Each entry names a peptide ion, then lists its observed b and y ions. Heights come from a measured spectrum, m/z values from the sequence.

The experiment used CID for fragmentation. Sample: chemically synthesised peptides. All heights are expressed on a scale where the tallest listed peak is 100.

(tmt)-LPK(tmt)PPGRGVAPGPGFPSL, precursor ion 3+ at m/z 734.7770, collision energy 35
> m/z 316.187, abundance 16, assignment y3
> m/z 343.254, abundance 5, assignment b1
> m/z 399.286, abundance 2, assignment b3 2+
> m/z 463.255, abundance 2, assignment y4
> m/z 577.819, abundance 2, assignment y12 2+
> m/z 617.329, abundance 4, assignment y6
> m/z 680.945, abundance 8, assignment b9 2+
> m/z 703.383, abundance 2, assignment y15 2+
> m/z 716.464, abundance 16, assignment b10 2+
> m/z 764.990, abundance 2, assignment b11 2+
> m/z 771.404, abundance 8, assignment y8
> m/z 793.501, abundance 13, assignment b12 2+
> m/z 797.565, abundance 3, assignment b3
> m/z 842.441, abundance 3, assignment y9
> m/z 870.538, abundance 20, assignment b14 2+
> m/z 930.538, abundance 51, assignment y17 2+
> m/z 944.072, abundance 100, assignment b15 2+
> m/z 1405.759, abundance 1, assignment y15

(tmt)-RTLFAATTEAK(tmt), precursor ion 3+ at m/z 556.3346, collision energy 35
> m/z 224.160, abundance 1, assignment y2 2+
> m/z 244.163, abundance 1, assignment b2 2+
> m/z 288.681, abundance 1, assignment y3 2+
> m/z 300.705, abundance 8, assignment b3 2+
> m/z 339.205, abundance 4, assignment y4 2+
> m/z 374.239, abundance 6, assignment b4 2+
> m/z 376.276, abundance 37, assignment y1
> m/z 386.271, abundance 5, assignment b1
> m/z 389.729, abundance 3, assignment y5 2+
> m/z 409.758, abundance 30, assignment b5 2+
> m/z 425.248, abundance 3, assignment y6 2+
> m/z 445.276, abundance 33, assignment b6 2+
> m/z 447.313, abundance 100, assignment y2
> m/z 460.766, abundance 4, assignment y7 2+
> m/z 487.319, abundance 16, assignment b2
> m/z 495.800, abundance 34, assignment b7 2+
> m/z 534.300, abundance 23, assignment y8 2+
> m/z 546.324, abundance 48, assignment b8 2+
> m/z 576.355, abundance 54, assignment y3
> m/z 590.842, abundance 2, assignment y9 2+
> m/z 600.403, abundance 4, assignment b3
> m/z 610.845, abundance 97, assignment b9 2+
> m/z 641.366, abundance 3, assignment y10 2+
> m/z 646.364, abundance 98, assignment b10 2+
> m/z 677.403, abundance 58, assignment y4
> m/z 747.471, abundance 26, assignment b4
> m/z 778.451, abundance 19, assignment y5
> m/z 818.509, abundance 12, assignment b5
> m/z 849.488, abundance 7, assignment y6
> m/z 889.546, abundance 18, assignment b6
> m/z 920.525, abundance 4, assignment y7
> m/z 990.593, abundance 6, assignment b7
> m/z 1091.641, abundance 3, assignment b8

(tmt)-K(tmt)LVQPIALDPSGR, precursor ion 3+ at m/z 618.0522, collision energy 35
> m/z 294.218, abundance 2, assignment b1 2+
> m/z 350.760, abundance 4, assignment b2 2+
> m/z 400.294, abundance 11, assignment b3 2+
> m/z 416.225, abundance 75, assignment y4
> m/z 463.259, abundance 3, assignment y9 2+
> m/z 464.323, abundance 19, assignment b4 2+
> m/z 512.850, abundance 4, assignment b5 2+
> m/z 531.252, abundance 1, assignment y5
> m/z 569.392, abundance 15, assignment b6 2+
> m/z 576.822, abundance 2, assignment y11 2+
> m/z 587.428, abundance 1, assignment b1
> m/z 604.910, abundance 7, assignment b7 2+
> m/z 644.336, abundance 1, assignment y6
> m/z 661.452, abundance 3, assignment b8 2+
> m/z 715.373, abundance 3, assignment y7
> m/z 718.966, abundance 100, assignment b9 2+
> m/z 799.581, abundance 4, assignment b3
> m/z 925.510, abundance 8, assignment y9
> m/z 927.639, abundance 8, assignment b4
> m/z 1053.569, abundance 1, assignment y10

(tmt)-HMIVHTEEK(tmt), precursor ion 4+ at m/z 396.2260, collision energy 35
> m/z 184.118, abundance 18, assignment b1 2+
> m/z 249.638, abundance 11, assignment b2 2+
> m/z 253.163, abundance 3, assignment y2 2+
> m/z 283.165, abundance 8, assignment b5 3+
> m/z 291.494, abundance 1, assignment y5 3+
> m/z 306.180, abundance 11, assignment b3 2+
> m/z 316.848, abundance 44, assignment b6 3+
> m/z 317.684, abundance 23, assignment y3 2+
> m/z 324.517, abundance 3, assignment y6 3+
> m/z 355.715, abundance 13, assignment b4 2+
> m/z 359.862, abundance 63, assignment b7 3+
> m/z 362.212, abundance 30, assignment y7 3+
> m/z 367.229, abundance 100, assignment b1
> m/z 368.208, abundance 51, assignment y4 2+
> m/z 376.276, abundance 75, assignment y1
> m/z 402.876, abundance 11, assignment b8 3+
> m/z 405.892, abundance 15, assignment y8 3+
> m/z 424.244, abundance 35, assignment b5 2+
> m/z 436.737, abundance 11, assignment y5 2+
> m/z 474.768, abundance 17, assignment b6 2+
> m/z 486.272, abundance 49, assignment y6 2+
> m/z 498.270, abundance 23, assignment b2
> m/z 505.318, abundance 79, assignment y2
> m/z 539.289, abundance 11, assignment b7 2+
> m/z 542.814, abundance 45, assignment y7 2+
> m/z 608.334, abundance 17, assignment y8 2+
> m/z 611.354, abundance 7, assignment b3
> m/z 634.361, abundance 14, assignment y3
> m/z 710.422, abundance 20, assignment b4
> m/z 735.409, abundance 7, assignment y4

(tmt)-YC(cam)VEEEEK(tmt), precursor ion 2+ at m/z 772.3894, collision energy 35
> m/z 376.276, abundance 67, assignment y1
> m/z 393.234, abundance 54, assignment b1
> m/z 505.318, abundance 71, assignment y2
> m/z 553.264, abundance 77, assignment b2
> m/z 634.361, abundance 72, assignment y3
> m/z 652.333, abundance 47, assignment b3
> m/z 781.375, abundance 63, assignment b4
> m/z 892.446, abundance 80, assignment y5
> m/z 910.418, abundance 80, assignment b5
> m/z 991.515, abundance 58, assignment y6
> m/z 1039.460, abundance 84, assignment b6
> m/z 1151.545, abundance 100, assignment y7
> m/z 1168.503, abundance 79, assignment b7

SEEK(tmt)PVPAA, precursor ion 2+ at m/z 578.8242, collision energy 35
> m/z 258.145, abundance 50, assignment y3
> m/z 400.721, abundance 1, assignment b5 2+
> m/z 406.266, abundance 2, assignment y6 2+
> m/z 450.255, abundance 8, assignment b6 2+
> m/z 454.266, abundance 14, assignment y5
> m/z 470.787, abundance 5, assignment y7 2+
> m/z 498.782, abundance 8, assignment b7 2+
> m/z 534.300, abundance 53, assignment b8 2+
> m/z 535.308, abundance 11, assignment y8 2+
> m/z 703.382, abundance 22, assignment b4
> m/z 811.524, abundance 1, assignment y6
> m/z 899.504, abundance 100, assignment b6

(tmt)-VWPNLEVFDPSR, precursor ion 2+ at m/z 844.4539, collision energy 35
> m/z 329.239, abundance 16, assignment b1
> m/z 359.204, abundance 59, assignment y3
> m/z 515.318, abundance 20, assignment b2
> m/z 680.338, abundance 1, assignment y11 2+
> m/z 720.367, abundance 9, assignment y6
> m/z 726.414, abundance 3, assignment b4
> m/z 962.494, abundance 2, assignment y8
> m/z 968.540, abundance 12, assignment b6
> m/z 1067.609, abundance 7, assignment b7
> m/z 1076.537, abundance 2, assignment y9
> m/z 1173.590, abundance 36, assignment y10
> m/z 1214.677, abundance 5, assignment b8
> m/z 1329.704, abundance 100, assignment b9
> m/z 1359.669, abundance 24, assignment y11
> m/z 1513.789, abundance 1, assignment b11

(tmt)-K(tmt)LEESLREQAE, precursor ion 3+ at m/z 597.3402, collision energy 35
> m/z 219.098, abundance 7, assignment y2
> m/z 294.218, abundance 35, assignment b1 2+
> m/z 350.760, abundance 22, assignment b2 2+
> m/z 415.281, abundance 100, assignment b3 2+
> m/z 416.712, abundance 4, assignment y7 2+
> m/z 476.199, abundance 31, assignment y4
> m/z 479.802, abundance 76, assignment b4 2+
> m/z 481.233, abundance 2, assignment y8 2+
> m/z 523.318, abundance 67, assignment b5 2+
> m/z 545.754, abundance 4, assignment y9 2+
> m/z 579.860, abundance 33, assignment b6 2+
> m/z 587.428, abundance 9, assignment b1
> m/z 632.300, abundance 9, assignment y5
> m/z 657.911, abundance 11, assignment b7 2+
> m/z 700.512, abundance 13, assignment b2
> m/z 722.432, abundance 24, assignment b8 2+
> m/z 745.384, abundance 19, assignment y6
> m/z 786.461, abundance 19, assignment b9 2+
> m/z 821.980, abundance 13, assignment b10 2+
> m/z 829.555, abundance 6, assignment b3
> m/z 832.416, abundance 57, assignment y7
> m/z 958.597, abundance 4, assignment b4
> m/z 961.458, abundance 41, assignment y8
> m/z 1090.501, abundance 15, assignment y9
> m/z 1158.714, abundance 2, assignment b6
> m/z 1203.585, abundance 19, assignment y10

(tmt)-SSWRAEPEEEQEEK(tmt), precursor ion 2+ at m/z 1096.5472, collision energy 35
> m/z 376.276, abundance 19, assignment y1
> m/z 404.234, abundance 3, assignment b2
> m/z 505.318, abundance 23, assignment y2
> m/z 586.799, abundance 2, assignment b8 2+
> m/z 590.314, abundance 4, assignment b3
> m/z 634.361, abundance 8, assignment y3
> m/z 651.320, abundance 1, assignment b9 2+
> m/z 715.841, abundance 3, assignment b10 2+
> m/z 746.415, abundance 15, assignment b4
> m/z 762.419, abundance 20, assignment y4
> m/z 779.870, abundance 4, assignment b11 2+
> m/z 801.894, abundance 4, assignment y11 2+
> m/z 817.452, abundance 10, assignment b5
> m/z 844.392, abundance 10, assignment b12 2+
> m/z 891.462, abundance 27, assignment y5
> m/z 894.934, abundance 11, assignment y12 2+
> m/z 908.913, abundance 17, assignment b13 2+
> m/z 938.450, abundance 7, assignment y13 2+
> m/z 946.494, abundance 81, assignment b6
> m/z 1020.505, abundance 31, assignment y6
> m/z 1043.547, abundance 4, assignment b7
> m/z 1149.547, abundance 3, assignment y7
> m/z 1172.590, abundance 29, assignment b8
> m/z 1246.600, abundance 100, assignment y8
> m/z 1301.632, abundance 27, assignment b9
> m/z 1375.643, abundance 6, assignment y9
> m/z 1430.675, abundance 25, assignment b10
> m/z 1446.680, abundance 20, assignment y10
> m/z 1558.734, abundance 7, assignment b11
> m/z 1602.781, abundance 2, assignment y11
> m/z 1687.776, abundance 18, assignment b12
> m/z 1788.860, abundance 5, assignment y12
> m/z 1816.819, abundance 20, assignment b13
> m/z 1875.892, abundance 1, assignment y13

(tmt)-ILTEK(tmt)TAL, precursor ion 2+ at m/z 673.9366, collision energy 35
> m/z 343.254, abundance 34, assignment b1
> m/z 456.338, abundance 20, assignment b2
> m/z 522.347, abundance 35, assignment b5 2+
> m/z 557.386, abundance 9, assignment b3
> m/z 572.871, abundance 56, assignment b6 2+
> m/z 608.389, abundance 100, assignment b7 2+
> m/z 661.445, abundance 23, assignment y4
> m/z 686.429, abundance 15, assignment b4
> m/z 790.487, abundance 12, assignment y5
> m/z 891.535, abundance 35, assignment y6
> m/z 1004.619, abundance 54, assignment y7